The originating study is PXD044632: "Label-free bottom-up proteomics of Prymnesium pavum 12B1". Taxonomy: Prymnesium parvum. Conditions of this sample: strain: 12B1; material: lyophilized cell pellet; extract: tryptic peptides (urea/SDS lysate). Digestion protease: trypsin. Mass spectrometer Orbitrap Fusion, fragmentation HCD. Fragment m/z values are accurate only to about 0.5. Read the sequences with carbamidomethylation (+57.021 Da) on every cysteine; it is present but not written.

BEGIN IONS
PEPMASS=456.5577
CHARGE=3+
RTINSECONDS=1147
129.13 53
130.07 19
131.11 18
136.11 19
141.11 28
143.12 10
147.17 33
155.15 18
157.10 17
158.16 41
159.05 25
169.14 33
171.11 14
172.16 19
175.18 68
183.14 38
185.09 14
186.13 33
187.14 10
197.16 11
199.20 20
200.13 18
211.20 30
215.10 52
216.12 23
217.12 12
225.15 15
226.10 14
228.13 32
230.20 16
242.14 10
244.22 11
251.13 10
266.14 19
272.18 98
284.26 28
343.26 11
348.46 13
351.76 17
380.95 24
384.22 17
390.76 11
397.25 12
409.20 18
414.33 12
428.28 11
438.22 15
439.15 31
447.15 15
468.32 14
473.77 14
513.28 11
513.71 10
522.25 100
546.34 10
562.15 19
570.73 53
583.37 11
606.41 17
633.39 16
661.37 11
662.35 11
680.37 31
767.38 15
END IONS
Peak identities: y1 +R at 175.18, y6++ at 351.76, y7++ +D at 409.20, y8++ +E at 473.77, y9++ +P at 522.25, y10++ +P at 570.73, b2 +LN at 228.13, y4-NH3 at 428.28
Proposed peptides:
- LNPPEDEQGGRR, 99%
PTMs: none
Elemental formula: C55H90N20O21
Mass error: -5.6 ppm
Matched intensity: 21%
Source protein: T-complex protein 1 subunit alpha (AB1Y20_007329, A0AB34IV01)
Protein positions: 537-548
Protein's organism: Prymnesium parvum
Neutral mass: 1366.651 Da
Residues whose order the peaks leave open: L1-N2, E7-R11